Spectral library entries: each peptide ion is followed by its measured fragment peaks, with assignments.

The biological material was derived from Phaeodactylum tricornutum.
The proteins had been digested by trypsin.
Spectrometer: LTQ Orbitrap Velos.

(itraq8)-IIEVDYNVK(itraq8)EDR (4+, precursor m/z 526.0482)
#1 102.055|136 [immonium E]
#2 110.071|132
#3 128.081|929
#4 136.075|174 [immonium Y]
#5 145.104|79
#6 153.107|148
#7 175.118|308 [y1]
#8 219.194|96
#9 243.133|136 [int. IE]
#10 255.085|152
#11 257.092|726
#12 259.092|327
#13 290.144|80 [y2]
#14 305.207|257
#15 418.292|1000 [b1]
#16 424.236|194
#17 426.246|120 [y4^2]
#18 451.313|165
#19 475.781|93 [y5^2]
#20 481.750|109
#21 493.816|105
#22 531.377|300 [b2]
#23 532.802|240 [y6^2]
#24 538.292|150
#25 594.830|348
#26 614.331|477 [y7^2]
#27 650.345|87
#28 650.848|117
#29 659.352|517
#30 659.852|615
#31 660.421|278 [b3]
#32 671.845|777 [y8^2]
#33 721.379|466 [y9^2]
#34 745.395|107
#35 776.890|185 [y10-H2O^2]
#36 785.899|478 [y10^2]
#37 842.433|79
#38 859.541|149
#39 923.546|352
#40 924.563|129
Reliability: confident